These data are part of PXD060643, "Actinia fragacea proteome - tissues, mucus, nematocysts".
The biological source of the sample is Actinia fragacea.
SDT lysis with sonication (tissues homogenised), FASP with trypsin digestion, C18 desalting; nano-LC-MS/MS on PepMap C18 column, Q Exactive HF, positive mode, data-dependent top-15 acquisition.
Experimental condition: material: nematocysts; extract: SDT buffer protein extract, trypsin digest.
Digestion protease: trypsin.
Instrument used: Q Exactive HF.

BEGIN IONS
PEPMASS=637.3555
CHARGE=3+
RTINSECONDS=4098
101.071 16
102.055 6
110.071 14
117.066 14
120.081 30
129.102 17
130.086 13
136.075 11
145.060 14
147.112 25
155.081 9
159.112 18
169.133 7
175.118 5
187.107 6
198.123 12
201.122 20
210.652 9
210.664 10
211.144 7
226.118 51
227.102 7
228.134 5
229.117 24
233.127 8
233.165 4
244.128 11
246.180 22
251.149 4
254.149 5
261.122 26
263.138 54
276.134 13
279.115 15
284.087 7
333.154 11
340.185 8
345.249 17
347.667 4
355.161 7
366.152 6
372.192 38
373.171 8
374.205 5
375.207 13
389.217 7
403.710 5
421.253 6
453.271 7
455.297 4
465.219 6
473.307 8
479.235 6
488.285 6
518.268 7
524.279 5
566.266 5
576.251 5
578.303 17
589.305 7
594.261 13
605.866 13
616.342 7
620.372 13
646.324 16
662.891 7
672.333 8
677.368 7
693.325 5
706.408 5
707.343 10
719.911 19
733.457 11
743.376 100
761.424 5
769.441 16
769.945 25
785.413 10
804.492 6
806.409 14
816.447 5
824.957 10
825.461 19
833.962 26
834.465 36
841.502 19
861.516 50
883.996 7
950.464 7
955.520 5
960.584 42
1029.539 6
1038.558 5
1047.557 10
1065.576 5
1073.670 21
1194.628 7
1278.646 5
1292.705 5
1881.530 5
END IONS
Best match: GSVEVNNHLVGALFQVVK
Match confidence: about even
Close rivals: GSVEVNNHLVGAIFQVVK, about even
The sequence fits with Ile and with Leu.
Precursor neutral mass: 1909.045 Da
Explained peaks, taking the likeliest candidate: 101.071 immonium Q; 102.055 immonium E; 110.071 immonium H; 117.066 a2; 120.081 immonium F; 129.102 y1-H2O; 130.086 y1-NH3; 145.060 b2; 147.112 y1; 226.118 b3-H2O; 228.134 internal-VGA; 244.128 b3; 246.180 y2; 345.249 y3; 355.161 b4-H2O; 366.152 internal-NNH; 373.171 b4; 389.217 internal-LFQ; 455.297 y4-H2O; 465.219 internal-VNNH; 473.307 y4; 479.235 internal-NNHL; 488.285 internal-LFQV; 589.305 b12^2; 605.866 y11^2; 620.372 y5; 662.891 y12^2; 719.911 y13^2; 733.457 y6; 769.441 y14^2; 769.945 y14^2 M+1; 804.492 y7; 824.957 y15-H2O^2; 825.461 y15-H2O^2 M+1; 833.962 y15^2; 834.465 y15^2 M+1; 861.516 y8; 950.464 b9; 955.520 p^2; 960.584 y9; 1073.670 y10